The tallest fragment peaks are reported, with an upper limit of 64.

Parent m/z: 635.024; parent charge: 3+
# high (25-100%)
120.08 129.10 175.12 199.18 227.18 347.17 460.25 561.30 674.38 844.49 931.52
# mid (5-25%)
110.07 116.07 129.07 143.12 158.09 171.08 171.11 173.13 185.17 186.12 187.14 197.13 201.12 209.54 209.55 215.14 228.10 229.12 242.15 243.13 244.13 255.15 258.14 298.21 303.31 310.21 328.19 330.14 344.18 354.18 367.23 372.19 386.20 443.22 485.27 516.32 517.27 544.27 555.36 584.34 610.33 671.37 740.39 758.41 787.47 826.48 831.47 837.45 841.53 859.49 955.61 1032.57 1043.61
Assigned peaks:
ion	m/z
y1 +R	175.12
y3 +GD	347.17
y4 +I	460.25
y5 +T	561.30
y6 +L	674.38
y7 +L	787.47
y8 +G	844.49
y9 +S	931.52
y10 +T	1032.57
b2 +AG	129.07
b4 +KD	372.19
b5 +L	485.27
b6 +V	584.34
b7 +S	671.37
b8 +S	758.41
y1-NH3	158.09
y3-NH3	330.14
y4-NH3	443.22
y5-NH3	544.27
y8-H2O	826.48
b4-H2O	354.18
b8-H2O	740.39
int. GL-CO	143.12
int. GL	171.11
int. SL-CO	173.13
int. GK	186.12
int. LT-CO	187.14
int. LT-H2O	197.13
int. LL-CO	199.18
int. SL	201.12
int. LT	215.14
int. LL	227.18
int. DL	229.12
int. KD	244.13
int. SGL	258.14
int. DLV	328.19
Candidate peptides: {"AGKDLVSSLTSGLLTIGDR": "99%"}
Modifications: none; Formula: C81H143N23O29; Calculated monoisotopic mass: 1902.0422 Da; Matched intensity: 73%; Bonds covered: 15 of 18; Protein: ATP-citrate synthase (Acly, Q91V92); Protein positions: 906-924; Protein's organism: Mus musculus

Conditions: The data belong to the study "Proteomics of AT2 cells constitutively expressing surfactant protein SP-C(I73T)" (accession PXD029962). The material is from Mus musculus. Experimental condition: strain: C57BL/6J; material: isolated lung alveolar type 2 cells; genotype: Sftpc I73T knock-in with Emc3 deletion in AT2 cells (I73T/CreERT;Emc3 flox/flox). The protease here was trypsin. Fragment spectra were generated by HCD and measured on Q Exactive HF.